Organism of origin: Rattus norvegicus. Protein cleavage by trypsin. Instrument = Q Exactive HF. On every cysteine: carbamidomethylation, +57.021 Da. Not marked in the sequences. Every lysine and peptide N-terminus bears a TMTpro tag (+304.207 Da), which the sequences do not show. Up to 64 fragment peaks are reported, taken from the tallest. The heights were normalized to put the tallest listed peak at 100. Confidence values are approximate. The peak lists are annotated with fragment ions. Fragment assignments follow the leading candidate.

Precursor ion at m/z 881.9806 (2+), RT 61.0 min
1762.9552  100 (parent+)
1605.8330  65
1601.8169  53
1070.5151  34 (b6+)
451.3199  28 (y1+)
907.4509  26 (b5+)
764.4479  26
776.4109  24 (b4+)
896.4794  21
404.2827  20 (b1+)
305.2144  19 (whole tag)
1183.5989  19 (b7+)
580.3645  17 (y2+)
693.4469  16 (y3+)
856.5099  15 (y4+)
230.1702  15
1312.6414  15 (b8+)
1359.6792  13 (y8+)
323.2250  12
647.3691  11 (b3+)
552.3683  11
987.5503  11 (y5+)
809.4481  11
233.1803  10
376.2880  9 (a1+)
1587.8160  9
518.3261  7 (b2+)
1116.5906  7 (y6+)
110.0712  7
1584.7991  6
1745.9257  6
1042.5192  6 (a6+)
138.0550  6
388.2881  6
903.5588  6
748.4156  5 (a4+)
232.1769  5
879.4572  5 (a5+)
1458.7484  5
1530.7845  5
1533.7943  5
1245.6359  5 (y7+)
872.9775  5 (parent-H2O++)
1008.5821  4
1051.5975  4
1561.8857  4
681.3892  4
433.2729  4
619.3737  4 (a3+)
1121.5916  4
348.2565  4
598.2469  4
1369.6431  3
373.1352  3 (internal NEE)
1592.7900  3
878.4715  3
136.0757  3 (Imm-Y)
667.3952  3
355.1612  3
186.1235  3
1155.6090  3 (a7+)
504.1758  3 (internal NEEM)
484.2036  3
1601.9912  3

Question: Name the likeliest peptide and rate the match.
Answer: VNEEMYIEK (confidence 99%)

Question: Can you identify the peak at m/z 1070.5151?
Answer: m/z 1070.5151 represents b6+, namely the first 6 residues (VNEEMY), charge 1+.

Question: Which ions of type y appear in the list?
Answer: y1, y2, y3, y4, y5, y6, y7 and y8.

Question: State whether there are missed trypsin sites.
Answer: None.